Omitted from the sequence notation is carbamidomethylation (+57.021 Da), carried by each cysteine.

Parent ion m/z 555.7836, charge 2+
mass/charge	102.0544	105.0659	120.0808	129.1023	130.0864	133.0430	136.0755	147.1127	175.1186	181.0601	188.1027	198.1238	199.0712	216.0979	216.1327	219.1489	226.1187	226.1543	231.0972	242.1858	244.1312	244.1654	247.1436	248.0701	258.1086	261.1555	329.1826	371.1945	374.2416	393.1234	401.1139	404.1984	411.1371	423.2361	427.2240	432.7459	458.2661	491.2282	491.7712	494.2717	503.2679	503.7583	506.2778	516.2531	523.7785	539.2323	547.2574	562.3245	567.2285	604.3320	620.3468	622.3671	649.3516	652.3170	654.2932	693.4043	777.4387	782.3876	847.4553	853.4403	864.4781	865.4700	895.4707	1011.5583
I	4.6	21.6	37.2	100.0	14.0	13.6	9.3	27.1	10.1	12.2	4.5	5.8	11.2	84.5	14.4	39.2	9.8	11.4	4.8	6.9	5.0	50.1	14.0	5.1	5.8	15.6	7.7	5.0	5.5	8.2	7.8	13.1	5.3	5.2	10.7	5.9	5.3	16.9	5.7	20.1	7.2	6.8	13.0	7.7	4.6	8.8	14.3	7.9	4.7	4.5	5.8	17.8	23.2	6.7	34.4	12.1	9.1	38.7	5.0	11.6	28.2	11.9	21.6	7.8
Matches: {"SQIKYSCPK": "firm, 99%"}
Chemical formula: C48H79N13O15S
Precursor error: -1.2 ppm
Share of listed intensity explained: 50%
Bond coverage: 7 of 8
Measured neutral mass: 1109.553 Da
Order taken from the database: S1-Q2
Assigned peaks: 147.1127 (y1) | 244.1654 (y2) | 404.1984 (y3) | 491.2282 (y4) | 654.2932 (y5) | 782.3876 (y6) | 895.4707 (y7) | 216.0979 (b2) | 329.1826 (b3) | 620.3468 (b5) | 129.1023 (y1-H2O) | 130.0864 (y1-NH3) | 226.1543 (y2-H2O) | 503.2679 (y8-H2O²⁺) | 503.7583 (y8-NH3²⁺) | 199.0712 (b2-NH3) | 188.1027 (a2) | 539.2323 (internal KYSC) | 133.0430 (C(cam) immonium) | 136.0755 (Y immonium)

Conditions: Conditions of this sample: run type: standard. How were the ions fragmented? By HCD. These are synthetic peptides, not a digest.